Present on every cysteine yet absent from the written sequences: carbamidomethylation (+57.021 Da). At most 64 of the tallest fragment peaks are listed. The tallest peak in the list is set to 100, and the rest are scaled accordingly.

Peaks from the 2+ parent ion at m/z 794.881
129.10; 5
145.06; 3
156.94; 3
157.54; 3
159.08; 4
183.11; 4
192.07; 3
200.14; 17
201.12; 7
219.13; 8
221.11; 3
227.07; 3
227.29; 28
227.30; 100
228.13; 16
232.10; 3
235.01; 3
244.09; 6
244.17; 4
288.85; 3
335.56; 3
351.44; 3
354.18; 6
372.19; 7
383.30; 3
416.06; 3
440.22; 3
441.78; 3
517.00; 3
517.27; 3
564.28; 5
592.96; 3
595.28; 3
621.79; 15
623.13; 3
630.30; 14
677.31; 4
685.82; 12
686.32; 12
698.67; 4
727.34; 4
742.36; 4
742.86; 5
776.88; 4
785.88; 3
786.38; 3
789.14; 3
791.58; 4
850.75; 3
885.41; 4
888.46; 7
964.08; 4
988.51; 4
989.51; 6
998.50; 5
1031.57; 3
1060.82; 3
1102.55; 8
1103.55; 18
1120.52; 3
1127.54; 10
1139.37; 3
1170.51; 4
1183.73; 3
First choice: ISIEM[Oxidation]HGTLEDQLS (very high, 98%)
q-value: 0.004; From protein: Alpha-actinin-1 (ACTN1, P12814); Location: 656-669; Peptide ends: one end was not made by the enzyme
Peak labels:
- 183.11: b2-18
- 201.12: b2
- 219.13: y2
- 564.28: b10^2
- 621.79: b11^2
- 685.82: b12^2
- 686.32: b12^2 M+1
- 727.34: b6
- 742.36: b13^2
- 742.86: b13^2 M+1
- 785.88: precursor-18^2
- 786.38: precursor-18^2 M+1
- 885.41: b8
- 998.50: b9
- 1127.54: b10

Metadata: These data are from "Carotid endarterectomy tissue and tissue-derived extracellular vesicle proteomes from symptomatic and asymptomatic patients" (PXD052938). The sample was prepared from Homo sapiens. The digesting enzyme was trypsin. Spectra from Orbitrap Exploris 480, fragmentation method HCD.